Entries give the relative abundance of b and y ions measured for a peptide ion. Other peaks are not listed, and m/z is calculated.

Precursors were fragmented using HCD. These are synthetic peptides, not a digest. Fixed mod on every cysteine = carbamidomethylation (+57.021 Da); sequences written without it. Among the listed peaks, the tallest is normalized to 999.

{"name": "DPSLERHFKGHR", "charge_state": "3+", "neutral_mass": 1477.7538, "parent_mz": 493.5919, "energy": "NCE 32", "peaks": [[175.12, 219, "y1"], [213.09, 110, "b2"], [249.15, 14, "y4++"], [300.12, 41, "b3"], [322.68, 68, "y5++"], [369.20, 137, "y3"], [391.21, 41, "y6++"], [418.21, 27, "b7++"], [469.27, 110, "y7++"], [497.29, 137, "y4"], [533.79, 178, "y8++"], [590.33, 315, "y9++"], [633.84, 999, "y10++"], [644.36, 55, "y5"], [652.83, 27, "b11++"], [682.37, 55, "y11++"], [698.35, 27, "b6"], [835.41, 27, "b7"]]}

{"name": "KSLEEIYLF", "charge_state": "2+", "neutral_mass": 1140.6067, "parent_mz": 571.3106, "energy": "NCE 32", "peaks": [[166.09, 979, "y1"], [279.17, 300, "y2"], [329.22, 30, "b3"], [458.26, 60, "b4"], [587.30, 220, "b5"], [700.39, 769, "b6"], [863.45, 999, "b7"], [976.53, 250, "b8"]]}

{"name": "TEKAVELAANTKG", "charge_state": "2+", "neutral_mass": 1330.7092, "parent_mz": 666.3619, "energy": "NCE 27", "peaks": [[204.13, 180, "y2"], [231.10, 230, "b2"], [305.18, 120, "y3"], [359.19, 180, "b3"], [419.22, 120, "y4"], [430.23, 440, "b4"], [457.25, 20, "b9++"], [490.26, 220, "y5"], [529.30, 330, "b5"], [551.32, 999, "y11++"], [561.30, 280, "y6"], [564.80, 60, "b11++"], [615.84, 90, "y12++"], [628.85, 80, "b12++"], [658.34, 200, "b6"], [674.38, 250, "y7"], [771.42, 180, "b7"], [803.43, 490, "y8"], [842.46, 140, "b8"], [902.49, 559, "y9"], [913.50, 90, "b9"], [973.53, 649, "y10"], [1027.54, 100, "b10"], [1101.63, 210, "y11"], [1128.59, 130, "b11"]]}

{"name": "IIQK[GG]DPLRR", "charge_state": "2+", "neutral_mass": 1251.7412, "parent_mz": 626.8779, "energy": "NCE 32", "peaks": [[175.12, 519, "y1"], [227.18, 70, "b2"], [271.18, 120, "y4++"], [355.23, 90, "b3"], [513.79, 110, "y7++"], [541.36, 999, "y4"], [570.34, 100, "y8++"], [597.37, 70, "b4"], [656.38, 70, "y5"], [712.40, 380, "b5"], [1026.58, 50, "y7"], [1078.64, 180, "b8"]]}

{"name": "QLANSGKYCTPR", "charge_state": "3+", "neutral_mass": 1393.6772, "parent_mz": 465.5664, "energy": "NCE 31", "peaks": [[175.12, 160, "y1"], [242.15, 60, "b2"], [267.13, 10, "y4++"], [272.17, 160, "y2"], [313.19, 10, "b3"], [348.66, 60, "y5++"], [373.22, 180, "y3"], [412.71, 130, "y6++"], [441.22, 240, "y7++"], [484.73, 589, "y8++"], [533.25, 999, "y4"], [541.76, 450, "y9++"], [577.27, 859, "y10++"], [633.82, 120, "y11++"], [696.31, 989, "y5"], [824.41, 70, "y6"], [881.43, 130, "y7"], [968.46, 100, "y8"]]}

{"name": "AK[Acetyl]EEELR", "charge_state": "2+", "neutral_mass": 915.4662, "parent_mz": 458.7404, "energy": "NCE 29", "peaks": [[175.12, 90, "y1"], [242.15, 260, "b2"], [288.20, 150, "y2"], [371.19, 40, "b3"], [417.25, 60, "y3"], [423.22, 200, "y6++"], [546.29, 260, "y4"], [675.33, 999, "y5"], [845.44, 50, "y6"]]}

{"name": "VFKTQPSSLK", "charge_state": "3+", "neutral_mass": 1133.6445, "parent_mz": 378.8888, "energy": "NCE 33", "peaks": [[147.11, 819, "y1"], [260.20, 460, "y2"], [266.16, 70, "y5++"], [347.23, 150, "y3"], [434.26, 160, "y4"], [444.76, 120, "y8++"], [531.31, 999, "y5"], [659.37, 130, "y6"], [760.42, 509, "y7"], [888.51, 60, "y8"]]}

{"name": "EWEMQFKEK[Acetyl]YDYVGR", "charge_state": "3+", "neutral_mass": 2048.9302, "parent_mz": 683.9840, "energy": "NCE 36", "peaks": [[175.12, 230, "y1"], [232.14, 270, "y2"], [316.13, 80, "b2"], [331.21, 240, "y3"], [494.27, 949, "y4"], [600.31, 440, "y9++"], [609.30, 619, "y5"], [673.84, 170, "y10++"], [737.87, 50, "y11++"], [772.36, 859, "y6"], [803.39, 170, "y12++"], [867.91, 110, "y13++"], [942.47, 639, "y7"], [1071.51, 999, "y8"], [1199.61, 450, "y9"], [1346.67, 280, "y10"]]}

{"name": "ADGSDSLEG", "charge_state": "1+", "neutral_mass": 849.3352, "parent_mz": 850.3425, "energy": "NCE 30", "peaks": [[187.07, 873, "b2"], [205.08, 202, "y2"], [244.09, 405, "b3"], [331.12, 455, "b4"], [446.15, 999, "b5"], [533.18, 873, "b6"], [646.27, 809, "b7"], [775.31, 430, "b8"]]}

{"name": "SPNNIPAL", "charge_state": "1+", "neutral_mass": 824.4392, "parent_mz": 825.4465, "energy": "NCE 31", "peaks": [[185.09, 60, "b2"], [299.14, 60, "b3"], [300.19, 220, "y3"], [413.18, 999, "b4"], [526.26, 669, "b5"]]}

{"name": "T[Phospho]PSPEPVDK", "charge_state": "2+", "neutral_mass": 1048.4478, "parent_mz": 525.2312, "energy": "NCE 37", "peaks": [[147.11, 300, "y1"], [262.14, 480, "y2"], [279.07, 100, "b2"], [342.68, 180, "y6++"], [361.21, 60, "y3"], [386.20, 20, "y7++"], [434.72, 50, "y8++"], [458.26, 999, "y4"], [587.30, 120, "y5"], [684.36, 579, "y6"], [771.39, 220, "y7"], [868.44, 140, "y8"]]}

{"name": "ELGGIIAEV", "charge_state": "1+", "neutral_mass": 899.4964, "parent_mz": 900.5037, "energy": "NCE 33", "peaks": [[243.13, 250, "b2"], [247.13, 90, "y2"], [300.16, 110, "b3"], [318.17, 70, "y3"], [357.18, 999, "b4"], [431.25, 40, "y4"], [470.26, 739, "b5"], [583.34, 100, "b6"], [654.38, 50, "b7"], [783.42, 10, "b8"]]}

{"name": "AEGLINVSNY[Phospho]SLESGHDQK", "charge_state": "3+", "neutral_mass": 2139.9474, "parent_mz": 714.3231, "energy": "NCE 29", "peaks": [[147.11, 70, "y1"], [201.09, 559, "b2"], [258.11, 829, "b3"], [275.17, 290, "y2"], [371.19, 490, "b4"], [390.20, 40, "y3"], [484.28, 90, "b5"], [527.26, 80, "y4"], [584.28, 150, "y5"], [598.32, 30, "b6"], [622.25, 50, "y10++"], [671.31, 400, "y6"], [679.27, 110, "y11++"], [697.39, 40, "b7"], [722.79, 999, "y12++"], [772.32, 440, "y13++"], [800.35, 310, "y7"], [829.35, 959, "y14++"], [885.89, 719, "y15++"], [913.44, 130, "y8"], [942.43, 50, "y16++"], [970.94, 529, "y17++"], [1000.47, 210, "y9"], [1243.50, 50, "y10"], [1357.54, 120, "y11"], [1444.57, 290, "y12"]]}